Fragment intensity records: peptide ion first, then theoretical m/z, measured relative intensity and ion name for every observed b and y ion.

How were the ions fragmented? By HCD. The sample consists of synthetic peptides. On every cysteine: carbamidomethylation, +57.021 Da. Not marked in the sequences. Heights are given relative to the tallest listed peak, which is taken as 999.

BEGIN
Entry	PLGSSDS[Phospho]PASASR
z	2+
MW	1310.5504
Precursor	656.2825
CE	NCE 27
175.119, 90 y1; 211.144, 450 b2; 262.151, 80 y2; 268.166, 240 b3; 333.188, 120 y3; 355.198, 170 b4; 420.220, 140 y4; 491.257, 60 y5; 551.214, 60 y11++; 557.257, 270 b6
588.310, 919 y6; 724.255, 80 b7; 755.308, 270 y7; 870.335, 120 y8; 892.345, 50 b9; 957.367, 160 y9; 1044.399, 100 y10; 1101.421, 999 y11; 1214.505, 130 y12
END

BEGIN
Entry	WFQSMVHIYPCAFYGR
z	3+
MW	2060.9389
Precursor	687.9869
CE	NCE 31
175.119, 50 y1; 232.140, 20 y2; 307.158, 20 y5++; 334.155, 90 b2; 395.204, 30 y3; 435.700, 260 y7++; 458.710, 50 b7++; 462.214, 20 b3; 515.252, 20 b8++; 517.232, 50 y8++
542.272, 80 y4; 613.309, 140 y5; 642.303, 280 y10++; 691.837, 20 y11++; 757.358, 20 y12++; 773.340, 120 y6; 779.354, 20 b6; 800.874, 180 y13++; 864.903, 250 y14++; 870.393, 999 y7
916.413, 30 b7; 938.437, 330 y15++; 1029.497, 30 b8; 1033.456, 739 y8; 1146.540, 280 y9; 1192.561, 20 b9; 1283.599, 210 y10; 1382.667, 30 y11; 1600.740, 20 y13
END

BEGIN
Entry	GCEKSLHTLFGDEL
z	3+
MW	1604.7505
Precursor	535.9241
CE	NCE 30
132.102, 999 y1; 218.059, 170 b2; 347.102, 50 b3; 406.690, 60 b7++; 457.213, 320 b8++; 513.755, 250 b9++; 587.290, 250 b10++; 615.800, 130 b11++; 673.314, 899 b12++; 675.313, 80 b6
737.835, 380 b13++; 812.372, 90 b7; 913.420, 60 b8; 1026.504, 60 b9
END

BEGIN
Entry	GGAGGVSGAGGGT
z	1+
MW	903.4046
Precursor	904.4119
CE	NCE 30
186.087, 50 b3; 243.109, 160 b4; 291.130, 180 y4; 300.130, 420 b5; 362.167, 120 y5; 399.199, 260 b6; 419.188, 260 y6; 486.231, 320 b7; 506.221, 999 y7; 543.252, 290 b8
605.289, 100 y8; 614.289, 360 b9; 662.310, 60 y9; 671.311, 140 b10; 719.332, 140 y10; 728.332, 180 b11; 785.354, 140 b12
END

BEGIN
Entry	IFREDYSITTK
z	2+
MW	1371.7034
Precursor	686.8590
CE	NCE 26
147.113, 639 y1; 248.160, 979 y2; 349.208, 839 y3; 417.261, 80 b3; 462.292, 90 y4; 549.324, 60 y5; 563.282, 90 b9++; 661.330, 629 b5; 712.388, 470 y6; 824.394, 110 b6
911.426, 539 b7; 956.457, 90 y8; 1024.510, 999 b8; 1125.557, 909 b9; 1226.605, 569 b10
END

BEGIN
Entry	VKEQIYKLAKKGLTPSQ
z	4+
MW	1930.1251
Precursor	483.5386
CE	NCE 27
147.076, 849 y1; 228.171, 125 b2; 234.108, 75 y2; 243.140, 25 b4++; 331.161, 50 y3; 357.213, 75 b3; 443.947, 50 b11+++; 445.266, 25 y12+++; 485.272, 50 b4; 534.331, 400 b14+++
566.682, 175 b15+++; 568.661, 200 y15+++; 595.693, 999 b16+++; 598.356, 50 b5; 601.369, 175 b10++; 611.359, 100 y16+++; 667.396, 50 y12++; 761.419, 50 b6; 800.993, 100 b14++
END

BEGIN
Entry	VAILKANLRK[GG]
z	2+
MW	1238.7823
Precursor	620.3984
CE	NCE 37
171.113, 340 b2; 261.156, 40 y1; 284.197, 300 b3; 397.281, 10 b4; 417.257, 50 y2; 422.262, 210 y6++; 478.804, 130 y7++; 530.341, 60 y3; 535.346, 50 y8++; 570.864, 70 y9++
596.413, 20 b6; 644.384, 220 y4; 715.421, 999 y5; 843.516, 889 y6; 956.600, 649 y7; 1069.684, 160 y8; 1140.721, 40 y9
END

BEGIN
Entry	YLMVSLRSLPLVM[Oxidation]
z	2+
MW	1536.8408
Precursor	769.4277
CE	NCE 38
166.053, 999 y1; 265.122, 629 y2; 277.155, 679 b2; 378.206, 30 y3; 408.195, 110 b3; 475.258, 280 y4; 475.760, 10 b8++; 507.264, 20 b4; 831.476, 20 y7; 863.481, 80 b7
944.560, 20 y8; 950.513, 130 b8; 1031.592, 80 y9; 1063.597, 140 b9; 1130.660, 50 y10; 1160.650, 20 b10; 1261.701, 50 y11; 1273.734, 130 b11; 1372.802, 40 b12
END

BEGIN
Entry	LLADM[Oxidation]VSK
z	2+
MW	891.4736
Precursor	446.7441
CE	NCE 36
147.113, 166 y1; 227.175, 400 b2; 234.145, 866 y2; 298.141, 50 y5++; 333.213, 383 y3; 480.249, 300 y4; 560.275, 33 b5; 595.276, 250 y5; 666.313, 999 y6; 779.397, 283 y7
END

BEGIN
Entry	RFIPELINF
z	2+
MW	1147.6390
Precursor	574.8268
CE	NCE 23
166.086, 150 y1; 280.129, 629 y2; 378.724, 130 b6++; 393.213, 70 y3; 417.261, 280 b3; 435.266, 170 b7++; 492.287, 60 b8++; 506.297, 10 y4; 643.356, 160 b5; 732.393, 140 y6
756.440, 689 b6; 869.524, 999 b7; 983.567, 210 b8
END

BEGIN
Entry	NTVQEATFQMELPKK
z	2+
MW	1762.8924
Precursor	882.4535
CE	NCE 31
147.113, 539 y1; 216.098, 769 b2; 315.166, 350 b3; 372.261, 999 y3; 485.345, 260 y4; 745.428, 250 y6; 873.486, 380 y7; 1020.555, 390 y8; 1121.602, 380 y9; 1192.639, 659 y10
1321.682, 539 y11; 1449.741, 549 y12
END

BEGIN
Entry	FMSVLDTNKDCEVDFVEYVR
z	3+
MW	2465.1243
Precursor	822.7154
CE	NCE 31
175.119, 350 y1; 274.187, 110 y2; 279.116, 669 b2; 366.148, 380 b3; 437.251, 370 y3; 465.217, 50 b4; 566.293, 549 y4; 665.362, 500 y5; 779.864, 210 y12++; 812.430, 749 y6
836.885, 130 y13++; 887.409, 390 y14++; 927.457, 999 y7; 944.923, 440 y15++; 1001.465, 609 y16++; 1026.526, 450 y8; 1050.999, 110 y17++; 1094.515, 689 y18++; 1151.540, 40 b10; 1155.568, 220 y9
1160.035, 70 y19++; 1315.599, 330 y10; 1430.626, 490 y11; 1440.613, 40 b12; 1558.721, 80 y12; 1672.764, 70 y13; 1888.838, 50 y15
END

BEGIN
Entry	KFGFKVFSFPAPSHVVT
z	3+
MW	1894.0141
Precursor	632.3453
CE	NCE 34
110.071, 999 imm(H); 120.066, 261 y1; 219.134, 232 y2; 276.171, 203 b2; 333.192, 43 b3; 404.222, 261 y8++; 427.750, 58 b7++; 455.261, 130 y4; 480.261, 188 b4; 544.800, 130 b9++
593.326, 87 b10++; 608.355, 159 b5; 628.845, 217 b11++; 639.346, 579 y6; 677.371, 58 b12++; 707.424, 145 b6; 710.383, 159 y7; 720.887, 203 b13++; 789.417, 116 b14++; 807.436, 608 y8
854.492, 159 b7; 941.524, 203 b8; 954.504, 58 y9; 1041.536, 43 y10; 1088.593, 261 b9; 1188.605, 58 y11; 1256.683, 101 b11
END

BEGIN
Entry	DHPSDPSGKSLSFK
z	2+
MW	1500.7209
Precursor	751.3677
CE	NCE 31
147.113, 30 y1; 253.093, 999 b2; 294.181, 40 y2; 350.146, 30 b3; 381.213, 50 y3; 437.178, 20 b4; 475.769, 20 y9++; 494.297, 10 y4; 552.205, 130 b5; 581.329, 40 y5
625.325, 290 y12++; 693.854, 90 y13++; 709.424, 10 y6; 766.446, 20 y7; 950.531, 350 y9; 1065.557, 40 y10; 1121.522, 20 b11; 1152.589, 60 y11; 1208.554, 10 b12; 1249.642, 450 y12
END